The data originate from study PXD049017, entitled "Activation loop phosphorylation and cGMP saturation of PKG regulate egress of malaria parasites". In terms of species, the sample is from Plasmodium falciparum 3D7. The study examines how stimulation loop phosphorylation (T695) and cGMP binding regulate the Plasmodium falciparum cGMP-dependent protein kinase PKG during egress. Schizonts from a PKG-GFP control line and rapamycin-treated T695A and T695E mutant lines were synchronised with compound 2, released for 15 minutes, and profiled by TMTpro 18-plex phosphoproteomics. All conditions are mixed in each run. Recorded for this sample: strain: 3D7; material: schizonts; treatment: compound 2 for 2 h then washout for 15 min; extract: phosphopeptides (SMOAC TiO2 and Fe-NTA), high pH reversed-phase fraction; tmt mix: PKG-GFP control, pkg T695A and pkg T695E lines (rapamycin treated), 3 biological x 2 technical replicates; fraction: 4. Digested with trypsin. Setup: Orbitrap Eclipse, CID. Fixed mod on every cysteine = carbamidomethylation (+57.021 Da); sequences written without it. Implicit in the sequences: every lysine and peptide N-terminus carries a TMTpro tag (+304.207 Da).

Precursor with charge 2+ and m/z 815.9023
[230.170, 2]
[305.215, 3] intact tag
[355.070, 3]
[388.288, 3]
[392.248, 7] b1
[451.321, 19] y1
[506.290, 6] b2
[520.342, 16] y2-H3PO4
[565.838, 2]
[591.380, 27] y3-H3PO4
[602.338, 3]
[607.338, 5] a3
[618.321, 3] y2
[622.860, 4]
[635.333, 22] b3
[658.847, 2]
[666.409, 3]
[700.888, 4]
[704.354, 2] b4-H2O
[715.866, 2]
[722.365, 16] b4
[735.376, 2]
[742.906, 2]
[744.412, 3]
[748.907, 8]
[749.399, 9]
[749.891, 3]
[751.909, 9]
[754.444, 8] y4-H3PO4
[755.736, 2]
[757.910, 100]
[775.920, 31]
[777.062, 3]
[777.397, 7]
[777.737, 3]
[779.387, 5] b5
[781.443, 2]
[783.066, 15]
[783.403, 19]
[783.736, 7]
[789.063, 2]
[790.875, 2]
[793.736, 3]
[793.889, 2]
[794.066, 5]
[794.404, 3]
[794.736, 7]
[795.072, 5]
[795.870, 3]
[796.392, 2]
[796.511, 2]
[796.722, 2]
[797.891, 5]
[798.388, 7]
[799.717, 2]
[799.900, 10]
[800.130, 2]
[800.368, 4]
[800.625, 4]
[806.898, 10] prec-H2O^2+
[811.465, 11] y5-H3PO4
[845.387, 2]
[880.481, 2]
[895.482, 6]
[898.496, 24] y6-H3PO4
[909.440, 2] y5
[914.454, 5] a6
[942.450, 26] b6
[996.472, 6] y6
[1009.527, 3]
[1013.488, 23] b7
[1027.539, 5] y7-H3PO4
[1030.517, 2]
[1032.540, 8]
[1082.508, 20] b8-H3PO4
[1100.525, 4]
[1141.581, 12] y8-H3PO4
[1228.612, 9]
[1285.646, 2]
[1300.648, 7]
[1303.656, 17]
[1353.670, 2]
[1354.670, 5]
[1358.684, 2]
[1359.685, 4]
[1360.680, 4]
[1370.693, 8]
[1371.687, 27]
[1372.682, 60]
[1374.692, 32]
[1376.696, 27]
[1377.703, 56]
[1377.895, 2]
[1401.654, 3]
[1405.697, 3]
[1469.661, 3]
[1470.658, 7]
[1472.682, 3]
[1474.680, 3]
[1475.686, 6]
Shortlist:
1) SNESGYAS[Phospho]K, almost certain
Monoisotopic mass: 1629.7897 Da
Mass error: +0.2 ppm
Bonds covered: 8 of 8
Protein's organism: Plasmodium falciparum
Order not fixed by the main ion series: none